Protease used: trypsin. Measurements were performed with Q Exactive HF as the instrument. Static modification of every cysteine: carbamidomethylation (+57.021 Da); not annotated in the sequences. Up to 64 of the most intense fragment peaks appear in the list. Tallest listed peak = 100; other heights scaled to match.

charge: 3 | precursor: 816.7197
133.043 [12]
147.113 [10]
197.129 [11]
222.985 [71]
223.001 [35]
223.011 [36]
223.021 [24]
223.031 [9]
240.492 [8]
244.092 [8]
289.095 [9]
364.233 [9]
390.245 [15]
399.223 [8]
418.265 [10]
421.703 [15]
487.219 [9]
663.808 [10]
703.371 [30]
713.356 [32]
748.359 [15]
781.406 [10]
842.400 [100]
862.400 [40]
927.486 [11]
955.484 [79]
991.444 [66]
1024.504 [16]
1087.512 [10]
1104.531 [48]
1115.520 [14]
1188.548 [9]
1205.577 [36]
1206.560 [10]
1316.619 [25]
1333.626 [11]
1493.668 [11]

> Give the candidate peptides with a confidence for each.
IREEANELCQTLENNEDKSR, 0.99

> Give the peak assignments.
imm. C(cam) 133.043
int NE 244.092
int CQ 289.095
y3 390.245
b7^2 421.703
y8-18^2 487.219
b11-18^2 663.808
b6 713.356
y6 748.359
b7 842.400
y7 862.400
a8 927.486
b8 955.484
y8 991.444
y9-17 1087.512
y9 1104.531
b9 1115.520
y10-17 1188.548
y10 1205.577
y11-17 1316.619
y11 1333.626
y12 1493.668

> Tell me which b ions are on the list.
b6, b7, b8 and b9.